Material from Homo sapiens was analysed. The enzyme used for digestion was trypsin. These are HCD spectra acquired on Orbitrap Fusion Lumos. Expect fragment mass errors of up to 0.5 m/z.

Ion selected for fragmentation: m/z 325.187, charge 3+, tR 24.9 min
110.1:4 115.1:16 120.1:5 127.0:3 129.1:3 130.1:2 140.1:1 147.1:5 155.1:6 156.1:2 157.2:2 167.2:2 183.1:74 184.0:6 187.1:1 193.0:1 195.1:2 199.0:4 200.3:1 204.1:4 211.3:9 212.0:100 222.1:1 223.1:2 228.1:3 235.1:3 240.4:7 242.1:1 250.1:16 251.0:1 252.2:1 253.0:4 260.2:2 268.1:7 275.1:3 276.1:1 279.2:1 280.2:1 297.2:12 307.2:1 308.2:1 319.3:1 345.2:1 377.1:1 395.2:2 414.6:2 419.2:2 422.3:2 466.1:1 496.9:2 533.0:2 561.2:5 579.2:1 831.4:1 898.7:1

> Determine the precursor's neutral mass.
The expression (m/z − 1.00728) × 3 evaluates to 972.539 Da.

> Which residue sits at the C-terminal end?
The residue is lysine (K).

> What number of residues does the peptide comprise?
8 residues.

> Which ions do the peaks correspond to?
{"147.1": "y_1+", "212.0": "b_4++", "129.1": "y_1-H2O+", "110.1": "Imm-H"}

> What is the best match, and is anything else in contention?
GHVKEIYK
Probability correct: 90%
Next best: -

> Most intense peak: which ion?
m/z 212.0 is b_4++: the first 4 residues (GHVK), charge 2+.

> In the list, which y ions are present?
y1.

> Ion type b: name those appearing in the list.
b4.